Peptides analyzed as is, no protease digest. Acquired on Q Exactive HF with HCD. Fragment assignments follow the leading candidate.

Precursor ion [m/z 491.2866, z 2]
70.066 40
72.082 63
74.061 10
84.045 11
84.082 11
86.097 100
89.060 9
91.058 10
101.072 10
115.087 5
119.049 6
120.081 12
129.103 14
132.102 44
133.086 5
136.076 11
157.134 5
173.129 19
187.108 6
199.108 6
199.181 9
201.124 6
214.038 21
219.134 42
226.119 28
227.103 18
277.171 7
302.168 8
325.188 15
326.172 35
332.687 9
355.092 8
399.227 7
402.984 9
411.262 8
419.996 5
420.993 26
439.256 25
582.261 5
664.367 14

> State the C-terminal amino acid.
Leucine or isoleucine (L/I)

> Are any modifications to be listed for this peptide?
Nope.

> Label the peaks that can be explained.
mz,ion
132.102,y1 +L
219.134,y2 +S
227.103,b2 +PE
326.172,b3 +V
439.256,b4 +I
664.367,b6 +PQ
201.124,y2-H2O
199.108,a2
411.262,a4
187.108,internal VS
226.119,internal PQ
325.188,internal PQV
70.066,P immonium
72.082,V immonium
84.045,E-H2O immonium
86.097,L/I immonium
101.072,Q immonium

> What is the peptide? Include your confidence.
PEVIPQVSL (confidence 99%)

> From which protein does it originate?
GPI ethanolamine phosphate transferase 3, catalytic subunit (PIGO, Q8TEQ8), residues 315 to 323.

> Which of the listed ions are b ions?
b2, b3, b4 and b6.

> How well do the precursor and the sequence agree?
By calculation the m/z is 491.2844, which means an error of +4.5 ppm.